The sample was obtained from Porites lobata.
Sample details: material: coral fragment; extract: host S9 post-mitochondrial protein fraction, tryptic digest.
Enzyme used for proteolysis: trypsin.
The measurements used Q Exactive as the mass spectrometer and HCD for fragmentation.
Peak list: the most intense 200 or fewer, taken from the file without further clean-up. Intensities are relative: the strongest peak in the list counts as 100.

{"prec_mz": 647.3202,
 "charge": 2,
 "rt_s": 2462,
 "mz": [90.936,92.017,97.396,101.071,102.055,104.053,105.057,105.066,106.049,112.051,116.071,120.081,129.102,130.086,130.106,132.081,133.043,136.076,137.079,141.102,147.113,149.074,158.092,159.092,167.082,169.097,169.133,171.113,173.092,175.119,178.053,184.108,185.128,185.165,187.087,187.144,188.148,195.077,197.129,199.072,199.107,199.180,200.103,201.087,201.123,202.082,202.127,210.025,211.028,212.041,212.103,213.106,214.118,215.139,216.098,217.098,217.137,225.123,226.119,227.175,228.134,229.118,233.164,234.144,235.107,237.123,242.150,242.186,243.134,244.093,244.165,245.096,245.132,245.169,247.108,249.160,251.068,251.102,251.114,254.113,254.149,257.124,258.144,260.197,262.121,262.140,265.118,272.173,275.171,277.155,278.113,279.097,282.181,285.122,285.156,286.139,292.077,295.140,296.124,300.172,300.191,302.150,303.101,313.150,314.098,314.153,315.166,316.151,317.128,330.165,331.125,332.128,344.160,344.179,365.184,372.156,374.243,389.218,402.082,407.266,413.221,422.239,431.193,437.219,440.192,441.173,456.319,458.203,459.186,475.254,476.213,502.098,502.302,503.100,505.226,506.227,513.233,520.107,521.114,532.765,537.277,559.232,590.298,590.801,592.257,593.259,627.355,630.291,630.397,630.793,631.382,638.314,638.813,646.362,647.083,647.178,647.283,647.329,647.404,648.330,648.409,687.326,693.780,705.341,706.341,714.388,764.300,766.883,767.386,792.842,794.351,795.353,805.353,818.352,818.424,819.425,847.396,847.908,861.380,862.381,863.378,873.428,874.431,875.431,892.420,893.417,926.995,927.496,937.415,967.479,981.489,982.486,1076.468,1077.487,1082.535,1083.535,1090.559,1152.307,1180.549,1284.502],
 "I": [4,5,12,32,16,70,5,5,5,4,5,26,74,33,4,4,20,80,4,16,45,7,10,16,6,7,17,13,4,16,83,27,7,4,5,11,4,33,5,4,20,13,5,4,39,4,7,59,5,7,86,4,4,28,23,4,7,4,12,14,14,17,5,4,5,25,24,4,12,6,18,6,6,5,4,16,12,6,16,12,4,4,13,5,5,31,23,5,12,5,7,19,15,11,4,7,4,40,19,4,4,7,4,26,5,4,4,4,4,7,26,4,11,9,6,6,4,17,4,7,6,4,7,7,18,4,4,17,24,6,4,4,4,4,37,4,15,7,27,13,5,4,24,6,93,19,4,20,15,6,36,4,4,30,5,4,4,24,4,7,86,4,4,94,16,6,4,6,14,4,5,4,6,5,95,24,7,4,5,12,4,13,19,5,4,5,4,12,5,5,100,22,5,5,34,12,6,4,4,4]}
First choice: NPTYIISGGEDK
Assignment confidence: secure
Backbone bonds with an ion: 9 of 11
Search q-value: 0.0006
Organism: Porites lobata
Residues whose order the peaks leave open: G8-E10
Matched peaks: imm(E) (102.06) | y1-H2O+ (129.10) | y1-NH3+ (130.09) | y1-H2O+ isotope (130.11) | imm(Y) (136.08) | imm(Y) isotope (137.08) | y1+ (147.11) | int. PT-CO (171.11) | a2+ (184.11) | b2-NH3+ (195.08) | int. PT (199.11) | int. II-CO (199.18) | int. IS (201.12) | int. SGG (202.08) | int. IS isotope (202.13) | b2+ (212.10) | b2+ isotope (213.11) | int. II (227.18) | int. TY-CO (237.12) | int. GGE (244.09) | int. TY-H2O (247.11) | int. YI-CO (249.16) | int. ISG (258.14) | y2+ (262.14) | int. TY (265.12) | int. YI (277.16) | a3+ (285.16) | b3-H2O+ (295.14) | b3-NH3+ (296.12) | b3+ (313.15) | b3+ isotope (314.15) | int. ISGG (315.17) | int. SGGE (331.13) | int. SGGE isotope (332.13) | b4-H2O+ (458.20) | b4-NH3+ (459.19) | int. PTYI (475.25) | b4+ (476.21) | y5+ (505.23) | y5+ isotope (506.23) | y10-H2O++ (532.77) | y11++ (590.30) | y11++ isotope (590.80) | y6+ (592.26) | y6+ isotope (593.26) | parent-H2O++ (638.31) | parent-H2O++ isotope (638.81) | y7-H2O+ (687.33) | y7+ (705.34) | y7+ isotope (706.34) | y8+ (818.42) | y8+ isotope (819.43) | y9+ (981.49) | y9+ isotope (982.49) | y10+ (1082.54) | y10+ isotope (1083.54)